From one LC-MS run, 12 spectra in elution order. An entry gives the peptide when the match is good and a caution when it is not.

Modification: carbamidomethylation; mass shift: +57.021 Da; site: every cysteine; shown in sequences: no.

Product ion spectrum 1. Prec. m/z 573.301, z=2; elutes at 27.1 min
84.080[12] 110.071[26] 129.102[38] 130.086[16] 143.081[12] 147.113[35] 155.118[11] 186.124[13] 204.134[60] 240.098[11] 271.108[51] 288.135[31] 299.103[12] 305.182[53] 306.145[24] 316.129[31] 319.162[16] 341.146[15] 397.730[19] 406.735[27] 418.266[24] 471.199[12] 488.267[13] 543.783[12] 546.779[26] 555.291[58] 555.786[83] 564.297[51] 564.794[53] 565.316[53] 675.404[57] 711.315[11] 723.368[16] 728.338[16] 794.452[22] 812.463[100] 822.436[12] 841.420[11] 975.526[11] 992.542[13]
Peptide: [+42.0106]-QYHTGVLTGK (prob. 0.75)
Fragment ions:
| m/z | ion |
|---|---|
| 147.113 | y1 |
| 204.134 | y2 |
| 305.182 | y3 |
| 418.266 | y4 |
| 675.404 | y7 |
| 812.463 | y8 |
| 406.735 | y8^2 |
| 975.526 | y9 |
| 488.267 | y9^2 |
| 471.199 | b3 |
| 728.338 | b6 |
| 841.420 | b7 |
| 129.102 | y1-18 |
| 130.086 | y1-17 |
| 186.124 | y2-18 |
| 794.452 | y8-18 |
| 397.730 | y8-18^2 |
| 316.129 | b2-18 |
| 711.315 | b6-17 |
| 143.081 | a1 |
| 306.145 | a2 |
| 564.297 | parent-18^2 |
| 564.794 | parent-17^2 |
| 84.080 | imm K-17 |
| 110.071 | imm H |

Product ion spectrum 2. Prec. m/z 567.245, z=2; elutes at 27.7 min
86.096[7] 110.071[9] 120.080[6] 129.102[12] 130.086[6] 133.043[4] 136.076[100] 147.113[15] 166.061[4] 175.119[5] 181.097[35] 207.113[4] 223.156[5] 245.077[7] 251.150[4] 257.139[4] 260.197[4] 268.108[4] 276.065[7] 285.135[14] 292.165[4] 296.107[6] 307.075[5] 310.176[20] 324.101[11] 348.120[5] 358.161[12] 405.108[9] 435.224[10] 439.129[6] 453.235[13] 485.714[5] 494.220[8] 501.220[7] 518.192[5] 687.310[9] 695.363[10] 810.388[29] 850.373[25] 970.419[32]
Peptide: YCDEIE[+14.0157]YK (prob. 0.90)
Fragment ions:
| m/z | ion |
|---|---|
| 147.113 | y1 |
| 310.176 | y2 |
| 453.235 | y3 |
| 695.363 | y5 |
| 810.388 | y6 |
| 970.419 | y7 |
| 485.714 | y7^2 |
| 324.101 | b2 |
| 439.129 | b3 |
| 129.102 | y1-18 |
| 130.086 | y1-17 |
| 292.165 | y2-18 |
| 435.224 | y3-18 |
| 296.107 | a2 |
| 245.077 | internal-DE |
| 276.065 | internal-CD |
| 358.161 | internal-DEI |
| 405.108 | internal-CDE |
| 501.220 | internal-DEIE[+14.0157] |
| 518.192 | internal-CDEI |
| 86.096 | imm L/I |
| 133.043 | imm C(cam) |
| 136.076 | imm Y |

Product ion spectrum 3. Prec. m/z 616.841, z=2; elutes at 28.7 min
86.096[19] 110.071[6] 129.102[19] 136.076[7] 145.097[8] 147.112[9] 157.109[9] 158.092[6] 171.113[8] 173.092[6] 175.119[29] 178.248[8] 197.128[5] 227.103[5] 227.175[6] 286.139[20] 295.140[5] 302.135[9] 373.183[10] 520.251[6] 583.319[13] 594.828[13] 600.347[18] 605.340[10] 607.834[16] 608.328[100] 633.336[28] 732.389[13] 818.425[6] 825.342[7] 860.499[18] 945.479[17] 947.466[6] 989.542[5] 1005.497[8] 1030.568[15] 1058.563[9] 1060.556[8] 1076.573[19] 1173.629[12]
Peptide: RSEFIPTNLR (prob. 0.99)
Fragment ions:
| m/z | ion |
|---|---|
| 175.119 | y1 |
| 600.347 | y5 |
| 860.499 | y7 |
| 989.542 | y8 |
| 1076.573 | y9 |
| 373.183 | b3 |
| 520.251 | b4 |
| 633.336 | b5 |
| 945.479 | b8 |
| 1058.563 | b9 |
| 157.109 | y1-18 |
| 158.092 | y1-17 |
| 583.319 | y5-17 |
| 605.340 | a5 |
| 1030.568 | a9 |
| 607.834 | parent-18^2 |
| 608.328 | parent-17^2 |
| 86.096 | imm L/I |

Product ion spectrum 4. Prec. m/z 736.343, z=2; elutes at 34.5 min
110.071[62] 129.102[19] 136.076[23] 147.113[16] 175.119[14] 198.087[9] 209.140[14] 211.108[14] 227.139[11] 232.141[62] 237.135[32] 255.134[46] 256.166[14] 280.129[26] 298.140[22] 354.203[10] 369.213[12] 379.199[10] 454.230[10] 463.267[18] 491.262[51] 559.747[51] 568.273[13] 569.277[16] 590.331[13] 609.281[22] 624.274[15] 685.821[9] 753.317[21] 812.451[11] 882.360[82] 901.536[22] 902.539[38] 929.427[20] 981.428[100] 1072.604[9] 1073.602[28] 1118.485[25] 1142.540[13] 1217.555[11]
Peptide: [+26.0157]-LDVHVEENYDGR (prob. 0.90)
Fragment ions:
| m/z | ion |
|---|---|
| 175.119 | y1 |
| 232.141 | y2 |
| 624.274 | y5 |
| 753.317 | y6 |
| 882.360 | y7 |
| 981.428 | y8 |
| 1118.485 | y9 |
| 559.747 | y9^2 |
| 1217.555 | y10 |
| 609.281 | y10^2 |
| 255.134 | b2 |
| 354.203 | b3 |
| 491.262 | b4 |
| 590.331 | b5 |
| 227.139 | a2 |
| 463.267 | a4 |
| 209.140 | internal-VH-28 |
| 237.135 | internal-VH |
| 110.071 | imm H |
| 136.076 | imm Y |

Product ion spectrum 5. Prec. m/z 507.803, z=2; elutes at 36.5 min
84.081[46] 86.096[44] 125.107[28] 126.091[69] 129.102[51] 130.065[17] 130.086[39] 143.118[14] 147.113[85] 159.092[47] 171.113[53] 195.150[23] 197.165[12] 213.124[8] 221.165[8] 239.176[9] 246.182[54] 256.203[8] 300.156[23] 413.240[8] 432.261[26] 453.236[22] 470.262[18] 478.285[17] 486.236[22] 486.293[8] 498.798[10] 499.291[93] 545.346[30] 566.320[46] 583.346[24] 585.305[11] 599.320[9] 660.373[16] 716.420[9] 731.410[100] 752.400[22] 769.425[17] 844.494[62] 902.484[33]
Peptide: [+42.0106]-KLADIWVK (prob. 0.90)
Fragment ions:
| m/z | ion |
|---|---|
| 147.113 | y1 |
| 246.182 | y2 |
| 432.261 | y3 |
| 545.346 | y4 |
| 660.373 | y5 |
| 731.410 | y6 |
| 844.494 | y7 |
| 171.113 | b1 |
| 470.262 | b4 |
| 583.346 | b5 |
| 769.425 | b6 |
| 129.102 | y1-18 |
| 130.086 | y1-17 |
| 453.236 | b4-17 |
| 566.320 | b5-17 |
| 752.400 | b6-17 |
| 143.118 | a1 |
| 256.203 | a2 |
| 498.798 | parent-18^2 |
| 499.291 | parent-17^2 |
| 300.156 | internal-LAD |
| 413.240 | internal-LADI |
| 486.236 | internal-ADIW |
| 84.081 | imm K-17 |
| 86.096 | imm L/I |
| 159.092 | imm W |

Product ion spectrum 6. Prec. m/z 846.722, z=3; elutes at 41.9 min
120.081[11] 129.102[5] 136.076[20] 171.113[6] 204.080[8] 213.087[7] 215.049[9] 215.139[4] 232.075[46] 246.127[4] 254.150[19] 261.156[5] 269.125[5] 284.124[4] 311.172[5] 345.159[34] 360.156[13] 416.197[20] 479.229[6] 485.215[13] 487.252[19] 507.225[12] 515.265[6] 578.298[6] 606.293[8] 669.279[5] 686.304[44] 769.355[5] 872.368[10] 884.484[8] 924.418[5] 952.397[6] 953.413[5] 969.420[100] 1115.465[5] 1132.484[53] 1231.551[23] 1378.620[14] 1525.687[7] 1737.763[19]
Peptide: ACIAVGTQPDFFVYPGEPHNM[+31.9898]R (prob. 0.85)
Fragment ions:
| m/z | ion |
|---|---|
| 686.304 | y5 |
| 872.368 | y7 |
| 969.420 | y8 |
| 485.215 | y8^2 |
| 1132.484 | y9 |
| 1231.551 | y10 |
| 1378.620 | y11 |
| 1525.687 | y12 |
| 1737.763 | y14 |
| 232.075 | b2 |
| 345.159 | b3 |
| 416.197 | b4 |
| 515.265 | b5 |
| 669.279 | y5-17 |
| 952.397 | y8-17 |
| 1115.465 | y9-17 |
| 924.418 | y15-18^2 |
| 204.080 | a2 |
| 171.113 | internal-AV |
| 213.087 | internal-PD |
| 284.124 | internal-PGE |
| 360.156 | internal-PDF |
| 507.225 | internal-PDFF |
| 606.293 | internal-PDFFV |
| 769.355 | internal-PDFFVY |
| 120.081 | imm F |
| 136.076 | imm Y |

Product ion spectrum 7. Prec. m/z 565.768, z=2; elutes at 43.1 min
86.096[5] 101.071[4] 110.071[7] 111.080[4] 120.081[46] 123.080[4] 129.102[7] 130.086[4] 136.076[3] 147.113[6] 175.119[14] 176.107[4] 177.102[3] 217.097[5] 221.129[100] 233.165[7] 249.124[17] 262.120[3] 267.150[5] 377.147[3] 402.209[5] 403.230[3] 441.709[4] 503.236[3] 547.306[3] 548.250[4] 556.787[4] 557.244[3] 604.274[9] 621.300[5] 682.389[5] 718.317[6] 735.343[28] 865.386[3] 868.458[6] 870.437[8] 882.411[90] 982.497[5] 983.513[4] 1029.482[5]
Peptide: TFFNW[+31.9898]LDR (prob. 0.90)
Fragment ions:
| m/z | ion |
|---|---|
| 175.119 | y1 |
| 403.230 | y3 |
| 621.300 | y4 |
| 735.343 | y5 |
| 882.411 | y6 |
| 441.709 | y6^2 |
| 1029.482 | y7 |
| 249.124 | b2 |
| 604.274 | y4-17 |
| 718.317 | y5-17 |
| 865.386 | y6-17 |
| 221.129 | a2 |
| 262.120 | internal-FN |
| 86.096 | imm L/I |
| 120.081 | imm F |

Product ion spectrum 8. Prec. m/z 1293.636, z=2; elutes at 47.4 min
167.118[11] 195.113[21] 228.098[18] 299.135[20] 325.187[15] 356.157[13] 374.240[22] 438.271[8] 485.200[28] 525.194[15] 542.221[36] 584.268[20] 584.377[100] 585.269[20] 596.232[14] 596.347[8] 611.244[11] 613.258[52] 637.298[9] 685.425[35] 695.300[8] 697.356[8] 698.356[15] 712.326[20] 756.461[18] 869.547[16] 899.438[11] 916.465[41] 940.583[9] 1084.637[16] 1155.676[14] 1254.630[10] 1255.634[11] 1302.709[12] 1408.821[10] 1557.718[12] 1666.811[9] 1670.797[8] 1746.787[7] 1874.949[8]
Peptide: [+26.0157]-SNAGEGAVAESDGIM[+15.9949]AGSALATPINLK (prob. 0.90)
Fragment ions:
| m/z | ion |
|---|---|
| 374.240 | y3 |
| 584.377 | y5 |
| 685.425 | y6 |
| 756.461 | y7 |
| 869.547 | y8 |
| 940.583 | y9 |
| 1084.637 | y11 |
| 1155.676 | y12 |
| 1302.709 | y13 |
| 1874.949 | y19 |
| 228.098 | b2 |
| 299.135 | b3 |
| 356.157 | b4 |
| 485.200 | b5 |
| 542.221 | b6 |
| 613.258 | b7 |
| 712.326 | b8 |
| 1408.821 | y15-64 |
| 525.194 | b6-17 |
| 596.232 | b7-17 |
| 695.300 | b8-17 |
| 325.187 | internal-PIN |
| 438.271 | internal-PINL |

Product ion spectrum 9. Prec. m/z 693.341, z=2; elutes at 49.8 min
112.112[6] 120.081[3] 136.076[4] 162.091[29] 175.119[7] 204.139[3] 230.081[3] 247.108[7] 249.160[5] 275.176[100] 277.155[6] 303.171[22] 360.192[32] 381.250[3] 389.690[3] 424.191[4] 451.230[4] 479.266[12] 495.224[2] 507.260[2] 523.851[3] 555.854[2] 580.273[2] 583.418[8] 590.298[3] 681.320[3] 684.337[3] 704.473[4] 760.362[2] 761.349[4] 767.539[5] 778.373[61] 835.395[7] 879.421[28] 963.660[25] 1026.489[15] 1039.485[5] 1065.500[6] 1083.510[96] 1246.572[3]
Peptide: [+26.0157]-LYGFTPTEFER (prob. 0.80)
Fragment ions:
| m/z | ion |
|---|---|
| 175.119 | y1 |
| 451.230 | y3 |
| 580.273 | y4 |
| 681.320 | y5 |
| 778.373 | y6 |
| 389.690 | y6^2 |
| 879.421 | y7 |
| 1026.489 | y8 |
| 1083.510 | y9 |
| 1246.572 | y10 |
| 303.171 | b2 |
| 360.192 | b3 |
| 507.260 | b4 |
| 760.362 | y6-18 |
| 761.349 | y6-17 |
| 1065.500 | y9-18 |
| 590.298 | b5-18 |
| 112.112 | a1 |
| 275.176 | a2 |
| 479.266 | a4 |
| 684.337 | parent-18^2 |
| 120.081 | imm F |
| 136.076 | imm Y |

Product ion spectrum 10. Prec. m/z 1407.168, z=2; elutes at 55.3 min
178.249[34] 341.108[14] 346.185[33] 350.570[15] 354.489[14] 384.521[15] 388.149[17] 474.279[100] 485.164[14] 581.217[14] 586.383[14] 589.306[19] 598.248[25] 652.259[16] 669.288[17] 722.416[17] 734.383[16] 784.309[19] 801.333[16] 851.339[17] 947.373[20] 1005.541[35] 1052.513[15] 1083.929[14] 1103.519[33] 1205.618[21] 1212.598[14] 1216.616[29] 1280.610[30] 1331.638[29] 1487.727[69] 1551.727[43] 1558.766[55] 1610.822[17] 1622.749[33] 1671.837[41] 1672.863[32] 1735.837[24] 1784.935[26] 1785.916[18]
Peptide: NDGTNLADYLLAGVDISCM[+15.9949]AIDGGGRK selected as M+1 (prob. 0.90)
Fragment ions:
| m/z | ion |
|---|---|
| 474.279 | y5 |
| 589.306 | y6 |
| 1280.610 | y12 |
| 1551.727 | y15 |
| 1622.749 | y16 |
| 1735.837 | y17 |
| 388.149 | b4 |
| 801.333 | b8 |
| 1216.616 | y12-64 |
| 1331.638 | y13-64 |
| 1487.727 | y15-64 |
| 1558.766 | y16-64 |
| 1784.935 | y18-64 |
| 485.164 | b5-17 |
| 598.248 | b6-17 |
| 669.288 | b7-17 |
| 784.309 | b8-17 |
| 947.373 | b9-17 |

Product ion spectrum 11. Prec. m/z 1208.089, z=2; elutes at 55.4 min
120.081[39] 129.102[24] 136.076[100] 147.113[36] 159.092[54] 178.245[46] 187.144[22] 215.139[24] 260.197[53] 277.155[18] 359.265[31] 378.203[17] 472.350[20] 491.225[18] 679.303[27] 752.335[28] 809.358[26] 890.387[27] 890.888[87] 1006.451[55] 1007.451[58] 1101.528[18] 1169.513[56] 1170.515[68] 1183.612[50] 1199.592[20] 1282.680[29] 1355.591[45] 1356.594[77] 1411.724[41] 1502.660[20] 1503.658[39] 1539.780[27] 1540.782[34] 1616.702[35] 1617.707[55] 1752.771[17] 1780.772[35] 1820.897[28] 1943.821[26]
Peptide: unknown

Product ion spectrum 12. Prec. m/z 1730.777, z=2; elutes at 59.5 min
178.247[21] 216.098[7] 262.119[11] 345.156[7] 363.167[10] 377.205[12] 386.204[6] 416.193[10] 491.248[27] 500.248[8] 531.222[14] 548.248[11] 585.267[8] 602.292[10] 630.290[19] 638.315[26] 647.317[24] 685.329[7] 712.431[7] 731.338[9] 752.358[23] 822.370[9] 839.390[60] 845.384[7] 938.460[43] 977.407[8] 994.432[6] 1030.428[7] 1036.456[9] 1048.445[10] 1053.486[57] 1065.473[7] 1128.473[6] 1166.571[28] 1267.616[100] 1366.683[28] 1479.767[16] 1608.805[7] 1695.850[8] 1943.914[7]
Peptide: FNTANVTDMASMFSSCSELVTLDVSNFNTEK selected as M+1 (prob. 0.99)
Fragment ions:
| m/z | ion |
|---|---|
| 377.205 | y3 |
| 491.248 | y4 |
| 638.315 | y5 |
| 752.358 | y6 |
| 839.390 | y7 |
| 938.460 | y8 |
| 1053.486 | y9 |
| 1166.571 | y10 |
| 1267.616 | y11 |
| 1366.683 | y12 |
| 1479.767 | y13 |
| 1608.805 | y14 |
| 1695.850 | y15 |
| 262.119 | b2 |
| 363.167 | b3 |
| 548.248 | b5 |
| 647.317 | b6 |
| 994.432 | b9 |
| 1065.473 | b10 |
| 822.370 | y7-17 |
| 1036.456 | y9-17 |
| 345.156 | b3-18 |
| 416.193 | b4-18 |
| 531.222 | b5-17 |
| 630.290 | b6-17 |
| 731.338 | b7-17 |
| 845.384 | b8-18 |
| 977.407 | b9-17 |
| 1048.445 | b10-17 |
| 216.098 | internal-NT |
| 386.204 | internal-TANV |

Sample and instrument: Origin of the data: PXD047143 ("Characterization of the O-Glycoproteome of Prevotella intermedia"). Organism(s): Prevotella intermedia ATCC 25611 = DSM 20706. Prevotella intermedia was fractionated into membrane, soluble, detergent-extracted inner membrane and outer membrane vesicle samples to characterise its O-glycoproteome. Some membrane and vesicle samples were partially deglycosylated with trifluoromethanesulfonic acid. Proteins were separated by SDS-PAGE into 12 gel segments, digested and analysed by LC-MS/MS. The sample: strain: ATCC 25611. The proteins had been digested by trypsin. Measured on Orbitrap Fusion Lumos.